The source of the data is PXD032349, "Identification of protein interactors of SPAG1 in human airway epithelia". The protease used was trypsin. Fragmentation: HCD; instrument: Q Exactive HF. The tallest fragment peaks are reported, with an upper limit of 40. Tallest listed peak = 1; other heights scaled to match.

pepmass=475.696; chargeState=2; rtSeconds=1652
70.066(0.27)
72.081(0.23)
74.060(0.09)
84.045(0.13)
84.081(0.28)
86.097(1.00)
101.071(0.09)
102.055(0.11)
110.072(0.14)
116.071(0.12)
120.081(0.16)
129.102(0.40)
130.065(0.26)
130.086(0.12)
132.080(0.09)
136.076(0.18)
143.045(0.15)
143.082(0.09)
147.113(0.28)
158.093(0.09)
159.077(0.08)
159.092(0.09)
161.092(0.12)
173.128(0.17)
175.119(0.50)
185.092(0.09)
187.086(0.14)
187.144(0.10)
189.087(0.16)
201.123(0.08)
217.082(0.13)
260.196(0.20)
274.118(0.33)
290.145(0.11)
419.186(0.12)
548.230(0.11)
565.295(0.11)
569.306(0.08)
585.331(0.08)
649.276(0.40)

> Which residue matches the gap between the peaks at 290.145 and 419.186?
The observed gap, 129.041, agrees with the residue mass of glutamate (E), 129.043.

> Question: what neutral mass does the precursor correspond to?
The neutral mass is 949.377 Da, from (m/z − 1.00728) × 2.

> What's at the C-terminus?
Arginine (R)

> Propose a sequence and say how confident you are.
1. DWTEEDR (confidence 0.99)

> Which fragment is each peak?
[(175.119, "y1+"), (649.276, "y5+"), (274.118, "a2+"), (84.045, "immonium E-H2O"), (419.186, "y3+"), (290.145, "y2+"), (102.055, "immonium E"), (548.230, "y4+"), (158.093, "y1-NH3+"), (159.092, "immonium W"), (74.060, "immonium T")]

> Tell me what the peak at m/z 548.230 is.
What appears at m/z 548.230 is y4+, namely the last 4 residues (EEDR), charge 1+.

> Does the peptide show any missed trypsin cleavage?
The peptide contains none.

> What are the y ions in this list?
y1, y2, y3, y4 and y5.

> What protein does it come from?
MICAL-like protein 1 (MICALL1, Q8N3F8), residues 772 to 778.